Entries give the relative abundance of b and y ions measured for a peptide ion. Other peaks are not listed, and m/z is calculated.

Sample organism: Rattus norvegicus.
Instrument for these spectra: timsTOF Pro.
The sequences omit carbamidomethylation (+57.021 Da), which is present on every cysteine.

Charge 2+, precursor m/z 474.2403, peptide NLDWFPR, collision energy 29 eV
228.134 23 b2
272.172 98 y2
419.240 67 y3
605.319 72 y4
720.346 100 y5

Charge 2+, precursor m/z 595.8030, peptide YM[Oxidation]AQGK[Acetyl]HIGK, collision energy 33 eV
311.106 22 b2
317.218 16 y3
382.143 35 b3
454.277 32 y4
510.202 26 b4
567.223 11 b5
624.383 15 y5
681.404 68 y6
737.329 9 b6
809.463 34 y7
874.388 23 b7
880.500 100 y8
987.472 6 b8
1027.535 11 y9
1044.493 10 b9

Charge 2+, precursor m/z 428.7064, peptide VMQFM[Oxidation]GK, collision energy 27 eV
204.134 26 y2
351.170 32 y3
359.175 32 b3
498.238 15 y4
626.297 100 y5
757.337 59 y6

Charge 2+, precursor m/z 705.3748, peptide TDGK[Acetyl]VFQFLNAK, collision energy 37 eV
217.082 23 b2
218.150 70 y2
332.193 27 y3
444.209 100 b4
445.277 43 y4
543.277 59 b5
592.345 42 y5
690.346 18 b6
720.404 53 y6
818.404 12 b7
867.472 47 y7
965.473 51 b8
966.541 50 y8
1078.557 24 b9
1136.646 16 y9
1193.668 46 y10
1308.695 20 y11